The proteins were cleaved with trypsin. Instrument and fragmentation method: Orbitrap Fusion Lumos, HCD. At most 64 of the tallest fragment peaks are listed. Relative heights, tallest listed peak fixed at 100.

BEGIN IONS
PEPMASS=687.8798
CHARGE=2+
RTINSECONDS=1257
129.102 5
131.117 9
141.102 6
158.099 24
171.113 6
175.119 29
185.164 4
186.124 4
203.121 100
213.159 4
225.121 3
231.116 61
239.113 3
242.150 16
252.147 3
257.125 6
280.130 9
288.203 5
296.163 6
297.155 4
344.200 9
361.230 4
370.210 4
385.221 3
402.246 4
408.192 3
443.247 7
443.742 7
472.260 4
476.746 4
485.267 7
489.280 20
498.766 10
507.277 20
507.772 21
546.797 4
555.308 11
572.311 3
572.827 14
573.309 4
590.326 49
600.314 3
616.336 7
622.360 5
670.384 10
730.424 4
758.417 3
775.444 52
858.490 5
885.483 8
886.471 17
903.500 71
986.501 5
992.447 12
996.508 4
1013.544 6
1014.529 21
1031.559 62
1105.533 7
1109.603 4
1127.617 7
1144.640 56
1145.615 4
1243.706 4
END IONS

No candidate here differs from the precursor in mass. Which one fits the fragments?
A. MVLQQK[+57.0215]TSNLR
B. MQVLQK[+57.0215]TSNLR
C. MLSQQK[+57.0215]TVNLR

MVLQQK[+57.0215]TSNLR, listed as A.

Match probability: 90%
Ions assigned:
- y1, 175.12
- internal VL-CO, 185.16
- a2, 203.12
- internal VL, 213.16
- b2, 231.12
- internal LQ, 242.15
- internal QQ, 257.13
- y2, 288.20
- b3, 344.20
- internal LQQ, 370.21
- y3-NH3, 385.22
- y3, 402.25
- y7-H2O++, 443.25
- b7++, 443.74
- b4, 472.26
- y4, 489.28
- y8-H2O++, 507.28
- y8-NH3++, 507.77
- y5-H2O, 572.31
- y9++, 572.83
- y5, 590.33
- b5, 600.31
- y10++, 622.36
- y6-NH3, 758.42
- y6, 775.44
- a7, 858.49
- y7-H2O, 885.48
- b7, 886.47
- y7, 903.50
- y8-H2O, 1013.54
- y8-NH3, 1014.53
- y8, 1031.56
- y9-NH3, 1127.62
- y9, 1144.64
- y10, 1243.71